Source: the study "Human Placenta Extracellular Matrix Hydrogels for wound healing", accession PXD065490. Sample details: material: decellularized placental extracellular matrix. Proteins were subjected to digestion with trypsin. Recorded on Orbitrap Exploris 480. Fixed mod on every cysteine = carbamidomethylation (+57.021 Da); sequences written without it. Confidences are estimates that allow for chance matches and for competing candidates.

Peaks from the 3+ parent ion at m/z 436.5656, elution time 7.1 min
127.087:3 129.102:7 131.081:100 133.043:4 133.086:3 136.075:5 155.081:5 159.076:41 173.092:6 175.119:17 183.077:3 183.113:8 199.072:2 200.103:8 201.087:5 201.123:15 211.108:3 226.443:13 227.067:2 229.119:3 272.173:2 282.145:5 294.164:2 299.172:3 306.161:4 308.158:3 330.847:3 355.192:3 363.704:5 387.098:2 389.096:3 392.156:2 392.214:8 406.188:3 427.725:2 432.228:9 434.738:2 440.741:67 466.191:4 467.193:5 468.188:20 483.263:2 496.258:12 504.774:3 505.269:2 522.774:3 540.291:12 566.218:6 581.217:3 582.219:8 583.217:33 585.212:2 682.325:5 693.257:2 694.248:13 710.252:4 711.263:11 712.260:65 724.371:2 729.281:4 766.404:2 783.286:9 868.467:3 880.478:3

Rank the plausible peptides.
EVAQPGPSNRPR
ID confidence: secure

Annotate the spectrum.
175.119 = y1 +R, 272.173 = y2 +P, 363.704 = y6^2, 392.214 = y7^2 +G, 880.478 = y8 +P, 440.741 = y8^2, 504.774 = y9^2 +Q, 540.291 = y10^2 +A, 229.119 = b2 +EV, 355.192 = y6-NH3^2, 766.404 = y7-NH3, 432.228 = y8-NH3^2, 496.258 = y9-NH3^2, 211.108 = b2-H2O, 282.145 = b3-H2O, 201.123 = a2, 299.172 = internal VAQ

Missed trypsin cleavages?
None present.

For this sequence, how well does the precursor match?
Referenced to the computed m/z of 436.5653, the error is +0.6 ppm.